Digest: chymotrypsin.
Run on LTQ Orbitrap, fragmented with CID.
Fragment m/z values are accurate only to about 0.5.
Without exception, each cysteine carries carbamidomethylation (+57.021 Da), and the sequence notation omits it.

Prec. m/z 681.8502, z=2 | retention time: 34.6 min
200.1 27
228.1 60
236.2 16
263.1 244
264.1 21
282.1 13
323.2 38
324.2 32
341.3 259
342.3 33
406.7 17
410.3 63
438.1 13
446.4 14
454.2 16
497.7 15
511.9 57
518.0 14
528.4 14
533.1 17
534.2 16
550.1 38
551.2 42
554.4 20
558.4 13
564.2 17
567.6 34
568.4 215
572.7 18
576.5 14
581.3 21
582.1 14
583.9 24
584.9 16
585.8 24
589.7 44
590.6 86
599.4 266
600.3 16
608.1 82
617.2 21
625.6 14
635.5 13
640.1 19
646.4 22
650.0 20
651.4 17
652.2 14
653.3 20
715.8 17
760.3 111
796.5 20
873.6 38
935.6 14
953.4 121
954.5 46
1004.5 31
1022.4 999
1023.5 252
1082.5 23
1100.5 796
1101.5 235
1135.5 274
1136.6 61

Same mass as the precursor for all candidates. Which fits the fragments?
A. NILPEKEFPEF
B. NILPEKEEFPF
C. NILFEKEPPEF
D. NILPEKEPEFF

It is B, NILPEKEEFPF. Matched b and y ions by option: 10 for A, 15 for B, 9 for C and 10 for D.

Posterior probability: 0.99
Fragment annotation: y2+ at 263.1; y8+ at 1022.4; y8++ at 511.9; y9+ at 1135.5; y9++ at 568.4; b2+ at 228.1; b3+ at 341.3; b8+ at 953.4; b9+ at 1100.5; b10++ at 599.4; y8-H2O+ at 1004.5; b3-H2O+ at 323.2; b9-H2O+ at 1082.5; a2+ at 200.1; b8+ 13C at 954.5; y8+ 13C at 1023.5; b9+ 13C at 1101.5; y9+ 13C at 1136.6